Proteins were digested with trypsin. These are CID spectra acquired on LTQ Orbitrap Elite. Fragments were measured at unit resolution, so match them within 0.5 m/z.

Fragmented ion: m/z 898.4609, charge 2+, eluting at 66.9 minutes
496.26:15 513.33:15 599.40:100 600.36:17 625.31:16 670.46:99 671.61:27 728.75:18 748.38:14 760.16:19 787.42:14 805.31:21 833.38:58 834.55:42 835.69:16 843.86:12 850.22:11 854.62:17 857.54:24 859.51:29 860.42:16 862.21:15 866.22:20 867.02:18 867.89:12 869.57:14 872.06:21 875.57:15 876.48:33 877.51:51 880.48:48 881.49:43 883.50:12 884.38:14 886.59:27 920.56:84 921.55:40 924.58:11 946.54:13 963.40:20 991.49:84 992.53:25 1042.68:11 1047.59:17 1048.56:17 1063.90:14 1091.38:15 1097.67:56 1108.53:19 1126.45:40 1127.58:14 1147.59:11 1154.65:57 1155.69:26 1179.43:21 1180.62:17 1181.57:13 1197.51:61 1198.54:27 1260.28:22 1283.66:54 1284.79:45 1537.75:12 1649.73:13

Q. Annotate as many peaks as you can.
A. y5 = 599.40, y6 +A = 670.46, y7 +Y = 833.38, y8 +S = 920.56, y9 +A = 991.49, y10 +Y = 1154.65, y11 +E = 1283.66, b5 = 513.33, b7 +EY = 805.31, b8 +A = 876.48, b9 +S = 963.40, b10 +Y = 1126.45, b11 +A = 1197.51, b15 = 1649.73, b5-NH3 = 496.26, b6-NH3 = 625.31, b7-H2O = 787.42, b10-H2O = 1108.53, y5 13C = 600.36, y6 13C = 671.61, y8 13C = 921.55, y9 13C = 992.53, b10 13C = 1127.58, y10 13C = 1155.69, b11 13C = 1198.54, y11 13C = 1284.79

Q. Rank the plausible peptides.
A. GIENVEYASYAPELLK
Probability: 0.99

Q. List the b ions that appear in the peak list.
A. b5, b7, b8, b9, b10, b11 and b15.

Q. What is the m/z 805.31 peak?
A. Ion: b7. m/z: 805.31. Corresponds to the first 7 residues (GIENVEY), charge 1+.

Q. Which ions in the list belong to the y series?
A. y5, y6, y7, y8, y9, y10 and y11.